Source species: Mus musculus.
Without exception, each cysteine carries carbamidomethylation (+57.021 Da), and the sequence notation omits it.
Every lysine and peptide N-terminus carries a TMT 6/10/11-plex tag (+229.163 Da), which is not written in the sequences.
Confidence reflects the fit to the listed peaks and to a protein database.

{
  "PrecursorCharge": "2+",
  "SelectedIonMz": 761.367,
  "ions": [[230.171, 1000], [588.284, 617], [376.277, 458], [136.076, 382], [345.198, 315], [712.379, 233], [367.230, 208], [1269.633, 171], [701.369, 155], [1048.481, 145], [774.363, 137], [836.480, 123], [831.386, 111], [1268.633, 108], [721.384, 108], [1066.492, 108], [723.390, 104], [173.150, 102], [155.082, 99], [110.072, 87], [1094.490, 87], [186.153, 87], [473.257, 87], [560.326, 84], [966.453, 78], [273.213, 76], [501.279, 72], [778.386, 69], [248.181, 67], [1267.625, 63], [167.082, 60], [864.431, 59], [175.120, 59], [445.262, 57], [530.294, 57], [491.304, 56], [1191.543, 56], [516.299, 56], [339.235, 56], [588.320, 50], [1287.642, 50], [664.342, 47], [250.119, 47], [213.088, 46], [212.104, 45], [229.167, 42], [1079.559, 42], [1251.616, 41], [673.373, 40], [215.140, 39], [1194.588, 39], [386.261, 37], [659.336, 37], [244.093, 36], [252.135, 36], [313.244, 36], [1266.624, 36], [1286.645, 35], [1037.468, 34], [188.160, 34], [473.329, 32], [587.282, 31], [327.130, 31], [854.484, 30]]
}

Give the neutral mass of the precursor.
1520.719 Da, where the mass equals 2 times (m/z − 1.00728).

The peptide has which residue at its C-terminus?
K = lysine.

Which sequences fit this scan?
DQDLYS(ph)DK [very strong]

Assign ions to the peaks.
ion	m/z
immonium Y	136.076
cleaved tag	230.171
QD internal	244.093
b1	345.198
y1	376.277
a2	445.262
b2	473.257
y2	491.304
y3-H3PO4	560.326
b3	588.284
a4	673.373
b4	701.369
precursor-H3PO4^2	712.379
y4-H3PO4	723.390
y5-H3PO4	836.480
b5	864.431
b7-H3PO4	1048.481
y7-H3PO4	1079.559

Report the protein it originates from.
Oxysterol-binding protein-related protein 8 (Osbpl8, B9EJ86), residues 323 to 330.